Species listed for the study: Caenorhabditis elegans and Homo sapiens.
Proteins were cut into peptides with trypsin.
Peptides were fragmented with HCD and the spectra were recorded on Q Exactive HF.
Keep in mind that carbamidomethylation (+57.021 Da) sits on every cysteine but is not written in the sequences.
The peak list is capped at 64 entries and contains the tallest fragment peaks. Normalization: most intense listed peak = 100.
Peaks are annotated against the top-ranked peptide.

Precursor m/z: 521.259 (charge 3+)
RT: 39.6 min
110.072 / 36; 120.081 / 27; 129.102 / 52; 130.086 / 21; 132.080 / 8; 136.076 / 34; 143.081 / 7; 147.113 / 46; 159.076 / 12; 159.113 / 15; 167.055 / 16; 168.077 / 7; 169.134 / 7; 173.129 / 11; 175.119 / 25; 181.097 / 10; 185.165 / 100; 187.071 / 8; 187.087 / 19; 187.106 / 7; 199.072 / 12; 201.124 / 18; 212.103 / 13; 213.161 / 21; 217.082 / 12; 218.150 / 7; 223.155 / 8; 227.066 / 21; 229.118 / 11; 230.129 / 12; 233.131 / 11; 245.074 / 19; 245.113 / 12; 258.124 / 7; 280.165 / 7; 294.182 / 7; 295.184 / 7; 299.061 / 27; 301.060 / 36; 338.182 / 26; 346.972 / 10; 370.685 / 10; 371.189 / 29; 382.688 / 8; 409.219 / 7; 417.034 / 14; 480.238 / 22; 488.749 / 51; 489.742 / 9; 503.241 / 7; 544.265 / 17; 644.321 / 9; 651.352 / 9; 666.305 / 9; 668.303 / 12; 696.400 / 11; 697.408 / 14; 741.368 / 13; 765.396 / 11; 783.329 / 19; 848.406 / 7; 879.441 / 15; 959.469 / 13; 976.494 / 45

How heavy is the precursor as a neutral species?
1560.755 Da, where the mass equals 3 times (m/z − 1.00728).

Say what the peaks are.
mz,ion
147.113,y1 +K
651.352,y5
765.396,y6 +N
879.441,y7 +N
976.494,y8 +P
488.749,y8^2
213.161,b2 +LV
129.102,y1-H2O
130.086,y1-NH3
959.469,y8-NH3
480.238,y8-NH3^2
544.265,y9-H2O^2
666.305,y11-H2O^2
185.165,a2
120.081,immonium F

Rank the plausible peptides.
* LVEDEPNNNSFRK (99%)

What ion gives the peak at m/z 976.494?
m/z 976.494 is identified as y8, representing the last 8 residues (PNNNSFRK), charge 1+.

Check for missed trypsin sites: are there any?
Missed cleavage count: 1; located after R12.